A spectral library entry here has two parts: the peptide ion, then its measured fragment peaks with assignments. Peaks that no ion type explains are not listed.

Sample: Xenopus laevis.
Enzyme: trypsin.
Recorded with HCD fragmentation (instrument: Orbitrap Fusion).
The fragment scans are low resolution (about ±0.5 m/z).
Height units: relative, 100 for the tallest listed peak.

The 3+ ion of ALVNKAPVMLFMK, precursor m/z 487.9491
129.01 72 y1-H2O
147.05 36 y1
156.99 100 a2
185.10 65 b2
278.13 14 y2
425.12 26 y3
433.19 12 y7(2+)
597.32 23 b6
669.19 26 y5
865.33 68 y7
866.33 23 y7+i
936.47 39 y8
937.51 10 y8+i
1064.45 12 y9
1065.50 6 y9+i
1178.41 4 y10
Est. probability: 99%

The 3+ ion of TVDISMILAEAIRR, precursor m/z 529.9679
173.03 78 a2
175.03 9 y1
201.11 19 b2
298.15 4 b3-H2O
316.17 8 b3
415.03 3 y7(2+)
471.34 4 y8(2+)
536.86 5 y9(2+)
580.40 14 y10(2+)
636.99 28 y11(2+)
694.52 100 y12(2+)
715.26 3 y6
743.95 7 y13(2+)
828.45 3 y7
941.56 3 y8
1073.51 2 b10
Est. probability: 99%

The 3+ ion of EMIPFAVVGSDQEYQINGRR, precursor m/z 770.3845
136.10 10 immonium Y
175.09 11 y1
233.05 26 a2
243.10 10 b2-H2O
260.83 32 b2
443.21 4 a4
516.44 3 b10(2+)
582.18 19 y9(2+)
711.93 21 y12(2+)
761.44 32 y13(2+)
810.93 30 y14(2+)
846.43 44 y15(2+)
920.02 29 y16(2+)
968.52 100 y17(2+)
1025.01 6 y18(2+)
1031.32 6 b10
1128.60 3 b11-H2O
1163.43 8 y9
1164.61 7 y9+i
Est. probability: 99%

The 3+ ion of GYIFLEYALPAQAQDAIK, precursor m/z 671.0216
129.11 23 y1-H2O
136.09 31 immonium Y
147.11 16 y1
193.06 26 a2
221.03 25 b2
243.14 18 y2-NH3
334.17 9 b3
471.27 48 y9(2+)
481.12 10 b4
528.02 13 y10(2+)
556.24 15 y5-H2O
574.27 13 y5
645.28 20 y6
755.34 14 y7-H2O
773.26 12 y7
844.37 24 y8
886.48 13 b7
941.37 100 y9
942.35 56 y9+i
1054.60 11 y10
1125.47 9 y11
1126.32 5 y11+i
Est. probability: 99%

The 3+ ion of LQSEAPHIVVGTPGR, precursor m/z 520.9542
175.08 20 y1
225.08 27 b2-NH3
242.08 37 b2
301.06 46 a3
312.11 21 b3-NH3 or y3-NH3
329.11 24 y3 or b3
344.94 16 y10(3+)
468.25 32 y9(2+)
487.19 61 y5
516.85 66 y10(2+)
586.24 51 y6
660.45 95 y13(2+)
685.28 100 y7
686.24 44 y7+i
724.45 23 y14(2+)
798.36 70 y8
799.35 32 y8+i
935.45 21 y9
936.39 10 y9+i
1032.46 23 y10
1103.57 4 y11
1104.41 3 y11+i
1312.66 2 b13-NH3
Est. probability: 99%